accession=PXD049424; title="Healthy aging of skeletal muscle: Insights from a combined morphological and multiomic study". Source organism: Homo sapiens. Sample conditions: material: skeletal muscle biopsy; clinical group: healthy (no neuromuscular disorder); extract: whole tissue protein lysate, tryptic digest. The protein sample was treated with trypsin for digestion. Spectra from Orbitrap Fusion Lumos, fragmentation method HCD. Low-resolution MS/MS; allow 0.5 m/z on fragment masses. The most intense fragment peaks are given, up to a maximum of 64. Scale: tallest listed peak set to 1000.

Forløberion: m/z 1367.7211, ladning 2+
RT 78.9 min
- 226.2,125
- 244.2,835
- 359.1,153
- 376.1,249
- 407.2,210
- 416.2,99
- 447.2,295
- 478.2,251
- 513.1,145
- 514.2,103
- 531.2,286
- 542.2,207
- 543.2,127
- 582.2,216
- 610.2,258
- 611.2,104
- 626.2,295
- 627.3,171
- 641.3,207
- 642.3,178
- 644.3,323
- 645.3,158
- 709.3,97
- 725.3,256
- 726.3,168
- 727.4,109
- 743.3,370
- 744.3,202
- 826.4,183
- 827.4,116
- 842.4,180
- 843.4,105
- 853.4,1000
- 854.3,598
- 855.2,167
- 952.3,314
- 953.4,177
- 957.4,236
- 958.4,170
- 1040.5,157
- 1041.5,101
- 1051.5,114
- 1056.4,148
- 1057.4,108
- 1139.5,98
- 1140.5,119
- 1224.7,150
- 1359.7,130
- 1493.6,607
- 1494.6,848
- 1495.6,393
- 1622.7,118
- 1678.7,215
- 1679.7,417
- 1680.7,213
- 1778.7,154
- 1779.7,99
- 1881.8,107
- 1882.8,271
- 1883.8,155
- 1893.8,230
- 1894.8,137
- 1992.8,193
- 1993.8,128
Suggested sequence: TADQDLVVDVGKPLTMVVPYDAYPK
ID confidence: probable
PTMs: none
Molecular formula: C124H196N28O39S
Calculated mass: 2733.3935 Da
Bond coverage: 14 of 24
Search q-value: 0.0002
From protein: Titin (TTN, Q8WZ42)
Protein positions: 13931-13955
Measured neutral mass: 2733.428 Da
Order not fixed by the main ion series: T1-Q4, G11-K12, P13-M16, P19-D21, P24-K25
Explained peaks:
| m/z | ion |
|---|---|
| 226.2 | y2-H2O |
| 244.2 | y2 |
| 407.2 | y3 |
| 416.2 | b4 |
| 478.2 | y4 |
| 513.1 | b5-H2O |
| 531.2 | b5 |
| 626.2 | b6-H2O |
| 644.3 | b6 |
| 645.3 | b6 isotope |
| 725.3 | b7-H2O |
| 743.3 | b7 |
| 744.3 | b7 isotope |
| 842.4 | b8 |
| 843.4 | b8 isotope |
| 853.4 | y7 |
| 854.3 | y7 isotope |
| 952.3 | y8 |
| 953.4 | y8 isotope |
| 957.4 | b9 |
| 958.4 | b9 isotope |
| 1051.5 | y9 |
| 1056.4 | b10 |
| 1057.4 | b10 isotope |
| 1493.6 | y13 |
| 1678.7 | y15 |
| 1881.8 | b18 |